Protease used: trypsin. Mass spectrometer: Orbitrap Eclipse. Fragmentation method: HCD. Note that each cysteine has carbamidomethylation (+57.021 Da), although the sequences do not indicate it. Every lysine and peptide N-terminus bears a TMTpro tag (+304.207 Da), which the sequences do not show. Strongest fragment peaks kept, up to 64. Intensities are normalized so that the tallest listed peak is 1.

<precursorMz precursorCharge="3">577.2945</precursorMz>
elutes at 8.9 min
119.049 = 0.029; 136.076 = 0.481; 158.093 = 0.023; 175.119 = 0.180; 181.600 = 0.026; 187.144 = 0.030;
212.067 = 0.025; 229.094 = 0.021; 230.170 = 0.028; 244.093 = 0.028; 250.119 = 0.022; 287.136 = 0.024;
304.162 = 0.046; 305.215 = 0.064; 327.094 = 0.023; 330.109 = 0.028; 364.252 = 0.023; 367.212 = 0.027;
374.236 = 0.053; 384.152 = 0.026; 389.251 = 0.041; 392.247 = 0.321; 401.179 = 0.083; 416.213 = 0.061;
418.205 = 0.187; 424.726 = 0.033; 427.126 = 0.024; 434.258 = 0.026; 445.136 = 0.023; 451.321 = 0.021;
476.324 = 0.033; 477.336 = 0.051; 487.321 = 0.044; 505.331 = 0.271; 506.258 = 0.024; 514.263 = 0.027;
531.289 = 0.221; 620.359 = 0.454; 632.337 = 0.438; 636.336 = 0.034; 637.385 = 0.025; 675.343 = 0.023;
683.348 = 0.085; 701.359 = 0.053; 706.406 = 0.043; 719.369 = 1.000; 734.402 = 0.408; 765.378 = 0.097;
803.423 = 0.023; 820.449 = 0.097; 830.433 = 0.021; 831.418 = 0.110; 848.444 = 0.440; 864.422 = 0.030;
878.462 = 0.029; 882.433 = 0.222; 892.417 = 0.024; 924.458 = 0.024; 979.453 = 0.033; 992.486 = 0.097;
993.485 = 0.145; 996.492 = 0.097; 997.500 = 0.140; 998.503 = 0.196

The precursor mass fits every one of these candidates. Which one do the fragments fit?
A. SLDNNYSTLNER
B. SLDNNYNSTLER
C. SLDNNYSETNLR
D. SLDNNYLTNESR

Answer A: SLDNNYSTLNER. Matching the b and y ions to the spectrum gives 12 for A, 10 for B, 10 for C and 9 for D.

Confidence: high
Peak assignments: 136.076 imm Y, 158.093 y1-NH3, 175.119 y1, 229.094 internal-NN, 244.093 internal-NE, 287.136 y2-NH3, 304.162 y2, 305.215 whole tag, 364.252 a1, 392.247 b1, 401.179 y3-NH3, 416.213 internal-STLN, 418.205 y3, 477.336 a2, 487.321 b2-H2O, 505.331 b2, 514.263 y4-NH3, 531.289 y4, 620.359 b3, 632.337 y5, 701.359 y6-H2O, 706.406 a4, 719.369 y6, 734.402 b4, 820.449 a5, 830.433 b5-H2O, 831.418 b5-NH3, 848.444 b5, 864.422 y7-H2O, 882.433 y7, 979.453 y8-NH3